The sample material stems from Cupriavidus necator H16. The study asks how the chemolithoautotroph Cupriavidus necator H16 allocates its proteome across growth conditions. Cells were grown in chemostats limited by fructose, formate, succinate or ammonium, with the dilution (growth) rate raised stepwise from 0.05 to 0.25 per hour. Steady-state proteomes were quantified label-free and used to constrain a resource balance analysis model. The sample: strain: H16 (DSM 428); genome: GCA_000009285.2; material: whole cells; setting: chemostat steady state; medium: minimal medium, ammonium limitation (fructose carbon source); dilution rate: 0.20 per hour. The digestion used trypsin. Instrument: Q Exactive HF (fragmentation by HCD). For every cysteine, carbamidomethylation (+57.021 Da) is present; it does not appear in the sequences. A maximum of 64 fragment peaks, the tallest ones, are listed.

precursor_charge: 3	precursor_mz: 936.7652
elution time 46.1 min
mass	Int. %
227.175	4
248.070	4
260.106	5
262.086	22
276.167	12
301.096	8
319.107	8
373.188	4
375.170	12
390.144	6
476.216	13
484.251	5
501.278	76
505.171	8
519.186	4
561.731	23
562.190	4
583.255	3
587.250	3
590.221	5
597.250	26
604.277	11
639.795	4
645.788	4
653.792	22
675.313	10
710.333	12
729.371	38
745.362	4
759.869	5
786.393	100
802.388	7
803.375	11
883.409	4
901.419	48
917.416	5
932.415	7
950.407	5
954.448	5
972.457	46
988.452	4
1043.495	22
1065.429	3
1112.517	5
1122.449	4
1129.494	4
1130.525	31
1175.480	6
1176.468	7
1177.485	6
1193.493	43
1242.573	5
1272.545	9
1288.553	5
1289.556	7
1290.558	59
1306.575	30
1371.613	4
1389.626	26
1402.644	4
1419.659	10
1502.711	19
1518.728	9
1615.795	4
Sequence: NM[Oxidation]ITGAAQM[Oxidation]DGAILVCSAADGPMPQTR [very strong, 99%]
Modified residues: oxidation on M2 and oxidation on M9 | Monoisotopic mass: 2807.2711 Da | Protein: Elongation factor Tu (tuf1, Q0K5Z9) | Protein positions: 91-117 | Organism: Cupriavidus necator | Neutral mass: 2807.274 Da
Peaks accounted for: 276.167 (y2) | 501.278 (y4) | 729.371 (y6) | 786.393 (y7) | 901.419 (y8) | 972.457 (y9) | 1043.495 (y10) | 1130.525 (y11) | 1290.558 (y12) | 645.788 (y12++) | 1389.626 (y13) | 1502.711 (y14) | 1615.795 (y15) | 262.086 (b2) | 375.170 (b3) | 476.216 (b4) | 604.277 (b6) | 675.313 (b7) | 803.375 (b8) | 950.407 (b9) | 1065.429 (b10) | 1122.449 (b11) | 1193.493 (b12) | 1306.575 (b13) | 1419.659 (b14) | 1518.728 (b15) | 484.251 (y4-NH3) | 883.409 (y8-H2O) | 954.448 (y9-H2O) | 1112.517 (y11-H2O) | 1272.545 (y12-H2O) | 1371.613 (y13-H2O) | 587.250 (b6-NH3) | 1129.494 (b12-CH4SO) | 1175.480 (b12-H2O) | 1176.468 (b12-NH3) | 1242.573 (b13-CH4SO) | 1289.556 (b13-NH3) | 1402.644 (b14-NH3) | 227.175 (internal IL) | 248.070 (internal CS) | 260.106 (internal VC) | 301.096 (internal CSA-H2O) | 319.107 (internal CSA) | 373.188 (internal LVC) | 390.144 (internal CSAA)